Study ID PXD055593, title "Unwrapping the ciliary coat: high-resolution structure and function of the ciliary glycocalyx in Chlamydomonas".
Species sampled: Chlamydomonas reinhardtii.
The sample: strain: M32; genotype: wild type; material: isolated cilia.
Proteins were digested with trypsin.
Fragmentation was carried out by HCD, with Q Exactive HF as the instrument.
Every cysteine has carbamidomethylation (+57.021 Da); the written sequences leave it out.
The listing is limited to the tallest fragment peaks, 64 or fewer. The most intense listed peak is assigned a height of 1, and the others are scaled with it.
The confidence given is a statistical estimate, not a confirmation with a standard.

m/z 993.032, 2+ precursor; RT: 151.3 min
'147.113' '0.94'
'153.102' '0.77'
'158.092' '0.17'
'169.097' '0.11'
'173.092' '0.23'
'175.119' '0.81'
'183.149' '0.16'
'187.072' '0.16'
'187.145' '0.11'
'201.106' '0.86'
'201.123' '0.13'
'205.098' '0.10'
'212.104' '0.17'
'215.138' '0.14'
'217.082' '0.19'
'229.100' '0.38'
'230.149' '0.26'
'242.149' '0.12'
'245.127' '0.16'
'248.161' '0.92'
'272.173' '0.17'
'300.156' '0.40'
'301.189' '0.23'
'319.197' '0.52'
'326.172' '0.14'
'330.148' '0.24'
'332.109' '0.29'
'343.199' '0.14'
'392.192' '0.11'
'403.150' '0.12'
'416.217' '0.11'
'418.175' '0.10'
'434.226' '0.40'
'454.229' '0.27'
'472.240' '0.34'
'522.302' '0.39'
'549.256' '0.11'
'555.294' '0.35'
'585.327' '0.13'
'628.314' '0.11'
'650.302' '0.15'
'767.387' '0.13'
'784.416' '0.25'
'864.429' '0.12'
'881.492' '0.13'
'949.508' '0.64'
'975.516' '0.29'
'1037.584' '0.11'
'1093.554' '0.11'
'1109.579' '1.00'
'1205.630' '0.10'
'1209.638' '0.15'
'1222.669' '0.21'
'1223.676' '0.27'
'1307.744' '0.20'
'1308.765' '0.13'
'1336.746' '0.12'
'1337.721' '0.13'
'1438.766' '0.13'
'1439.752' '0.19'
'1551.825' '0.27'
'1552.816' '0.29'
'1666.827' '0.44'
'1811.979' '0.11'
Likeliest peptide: PMTQGIRPLDLLTDDATK, probability 99%
Molecular formula: C85H145N23O29S
Monoisotopic mass: 1984.0299 Da
Bond coverage: 12 of 17
Observed mass: 1984.049 Da
Peptide ends: one end was not made by the enzyme
Order not shown by the fragments: P1-M2, Q4-I6, P8-D10
Peak identities:
* 147.113 = y(1)
* 173.092 = int AT
* 187.072 = int DA
* 187.145 = int LT-28
* 201.106 = a(2)
* 215.138 = int LT
* 217.082 = int TD
* 229.100 = b(2)
* 230.149 = y(2)-18
* 248.161 = y(2)
* 301.189 = y(3)-18
* 319.197 = y(3)
* 326.172 = int PLD
* 330.148 = b(3)
* 332.109 = int TDD
* 403.150 = int TDDA
* 416.217 = y(4)-18
* 418.175 = int MTQG
* 434.226 = y(4)
* 549.256 = y(5)
* 555.294 = b(10)^2
* 628.314 = b(6)
* 650.302 = y(6)
* 767.387 = b(7)-17
* 784.416 = b(7)
* 864.429 = b(8)-17
* 1109.579 = b(10)
* 1205.630 = b(11)-17
* 1222.669 = b(11)
* 1223.676 = b(11)+i
* 1551.825 = b(14)
* 1552.816 = b(14)+i